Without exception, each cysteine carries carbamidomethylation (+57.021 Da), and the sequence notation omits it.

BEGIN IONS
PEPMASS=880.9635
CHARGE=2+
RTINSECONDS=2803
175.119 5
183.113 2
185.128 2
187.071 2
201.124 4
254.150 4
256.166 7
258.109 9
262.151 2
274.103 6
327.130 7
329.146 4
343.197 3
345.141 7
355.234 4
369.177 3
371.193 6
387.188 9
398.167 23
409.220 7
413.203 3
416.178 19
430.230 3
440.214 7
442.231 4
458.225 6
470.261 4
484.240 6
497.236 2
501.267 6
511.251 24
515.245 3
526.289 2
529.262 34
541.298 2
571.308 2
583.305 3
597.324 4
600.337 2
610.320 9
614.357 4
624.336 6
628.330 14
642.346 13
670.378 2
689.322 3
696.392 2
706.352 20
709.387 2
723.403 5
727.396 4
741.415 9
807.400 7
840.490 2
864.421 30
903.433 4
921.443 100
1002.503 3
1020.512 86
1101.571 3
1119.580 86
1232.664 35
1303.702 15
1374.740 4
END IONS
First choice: LSADAAIVVGGTPAEFSR
How sure: 0.99
Other contenders: none
Explained intensity: 83%; Cleavages seen: 13 of 17; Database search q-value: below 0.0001; Protein: Probable extra-cytoplasmic solute receptor (H16_B0512, Q0K3W5); Residues: 291-308; Species: Cupriavidus necator
Labelled peaks: y9 921.443, y10 1020.512, y11 1119.580, y12 1232.664, b6 529.262, y8 864.421, b6-H2O 511.251, y6 706.352, y13 1303.702, b7 642.346, b4 387.188, b8 741.415, internal-ADA 258.109, b5-H2O 440.214, y7 807.400, internal-AAI 256.166, internal-SADA 345.141, y3 409.220, b5 458.225, b7-H2O 624.336, internal-DAAI 371.193, a6 501.267, internal-SAD 274.103, b8-H2O 723.403, y1 175.119, internal-ADAA 329.146, internal-AAIV 355.234, y14 1374.740, b2 201.124, b3-H2O 254.150, y9-H2O 903.433, y10-H2O 1002.503, y11-H2O 1101.571, a5 430.230, b4-H2O 369.177, y6-NH3 689.322, y2 262.151, internal-AI 185.128, b2-H2O 183.113, b9 840.490, internal-AD 187.071

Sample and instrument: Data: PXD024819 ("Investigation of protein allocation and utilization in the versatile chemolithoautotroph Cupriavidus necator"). Species of origin: Cupriavidus necator H16. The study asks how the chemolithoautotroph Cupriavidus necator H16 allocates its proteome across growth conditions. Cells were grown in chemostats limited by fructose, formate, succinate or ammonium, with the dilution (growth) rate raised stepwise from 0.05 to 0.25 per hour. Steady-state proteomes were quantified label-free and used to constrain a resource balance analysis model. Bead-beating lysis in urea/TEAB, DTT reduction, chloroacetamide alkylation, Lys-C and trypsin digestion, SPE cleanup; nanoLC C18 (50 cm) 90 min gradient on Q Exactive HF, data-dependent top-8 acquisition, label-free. Sample details: strain: H16 (DSM 428); genome: GCA_000009285.2; material: whole cells; setting: chemostat steady state; medium: minimal medium, ammonium limitation (fructose carbon source); dilution rate: 0.25 per hour. Proteins were cut into peptides with trypsin. Tandem mass spectra were obtained on Q Exactive HF by means of HCD fragmentation.